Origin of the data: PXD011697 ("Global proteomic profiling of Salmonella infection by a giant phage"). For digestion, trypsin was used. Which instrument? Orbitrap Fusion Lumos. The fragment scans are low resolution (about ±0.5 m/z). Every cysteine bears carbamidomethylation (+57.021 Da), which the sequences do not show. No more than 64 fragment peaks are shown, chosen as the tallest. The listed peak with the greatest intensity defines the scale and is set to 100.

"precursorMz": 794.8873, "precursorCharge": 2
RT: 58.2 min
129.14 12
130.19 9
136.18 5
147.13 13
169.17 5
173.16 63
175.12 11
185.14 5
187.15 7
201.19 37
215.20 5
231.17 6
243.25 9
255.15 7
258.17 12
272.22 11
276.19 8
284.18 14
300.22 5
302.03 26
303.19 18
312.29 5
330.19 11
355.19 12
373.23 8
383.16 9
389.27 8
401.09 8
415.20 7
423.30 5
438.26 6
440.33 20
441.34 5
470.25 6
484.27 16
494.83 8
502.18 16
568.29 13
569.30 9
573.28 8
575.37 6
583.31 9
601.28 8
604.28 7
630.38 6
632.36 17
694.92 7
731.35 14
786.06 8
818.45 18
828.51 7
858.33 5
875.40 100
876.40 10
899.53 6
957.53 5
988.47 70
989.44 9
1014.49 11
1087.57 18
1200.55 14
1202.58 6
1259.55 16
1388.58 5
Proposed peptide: SIEGDVLGSYQHGAR
Probability: 50%
Not ruled out: SLEGDVLGSYQHGAR, probability 50%
Peaks accounted for under the best match: Imm-Y = 136.18, a_2 = 173.16, y_1 = 175.12, b_2 = 201.19, a_3 = 302.03, y_3 = 303.19, b_3-H2O = 312.29, b_3 = 330.19, y_4-NH3 = 423.30, y_8++ = 438.26, y_4 = 440.33, y_4 iso1 = 441.34, b_5-H2O = 484.27, y_9++ = 494.83, b_5 = 502.18, y_5 = 568.29, a_6 = 573.28, b_6-H2O = 583.31, b_6 = 601.28, y_12++ = 630.38, y_13++ = 694.92, y_6 = 731.35, p-H2O++ = 786.06, y_7 = 818.45, y_8 = 875.40, y_8 iso1 = 876.40, y_9 = 988.47, y_9 iso1 = 989.44, y_10 = 1087.57, y_11 = 1202.58, y_12 = 1259.55, y_13 = 1388.58